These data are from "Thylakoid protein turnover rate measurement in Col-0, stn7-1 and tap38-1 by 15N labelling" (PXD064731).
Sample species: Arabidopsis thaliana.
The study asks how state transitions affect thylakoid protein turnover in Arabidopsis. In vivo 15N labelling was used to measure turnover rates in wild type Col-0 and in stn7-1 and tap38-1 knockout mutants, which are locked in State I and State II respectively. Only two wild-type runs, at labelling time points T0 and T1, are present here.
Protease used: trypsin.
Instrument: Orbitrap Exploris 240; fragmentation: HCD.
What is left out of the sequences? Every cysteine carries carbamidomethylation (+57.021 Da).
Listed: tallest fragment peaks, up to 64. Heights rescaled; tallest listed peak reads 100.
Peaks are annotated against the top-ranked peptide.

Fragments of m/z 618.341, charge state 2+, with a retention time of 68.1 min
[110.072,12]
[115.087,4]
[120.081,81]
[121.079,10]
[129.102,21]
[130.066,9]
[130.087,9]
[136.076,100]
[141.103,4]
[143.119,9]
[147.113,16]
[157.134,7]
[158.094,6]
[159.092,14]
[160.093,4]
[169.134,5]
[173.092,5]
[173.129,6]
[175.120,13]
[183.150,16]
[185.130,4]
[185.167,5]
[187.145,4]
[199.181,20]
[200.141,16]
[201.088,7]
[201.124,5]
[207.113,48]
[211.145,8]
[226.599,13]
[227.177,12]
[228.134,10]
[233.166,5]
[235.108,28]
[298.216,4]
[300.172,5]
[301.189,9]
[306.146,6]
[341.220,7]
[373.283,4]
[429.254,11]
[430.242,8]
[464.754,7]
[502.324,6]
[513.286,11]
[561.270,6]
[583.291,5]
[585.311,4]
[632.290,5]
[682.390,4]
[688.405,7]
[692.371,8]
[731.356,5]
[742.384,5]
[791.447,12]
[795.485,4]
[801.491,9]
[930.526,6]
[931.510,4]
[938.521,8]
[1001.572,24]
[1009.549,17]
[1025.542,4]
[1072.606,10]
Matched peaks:
mz,ion
129.102,y1-H2O
130.087,y1-NH3
136.076,imm. Y
147.113,y1
159.092,imm. W
207.113,a2
235.108,b2
306.146,b3
373.283,y3
502.324,y4
688.405,y5
801.491,y6
930.526,y7
1001.572,y8
1072.606,y9
What it could be:
1. YAAELWELLK	99%
Chemical formula: C60H90N12O16
Theoretical neutral mass: 1234.6598 Da
Intensity explained: 41%
Neutral mass: 1234.667 Da
Termini: one end was not made by the enzyme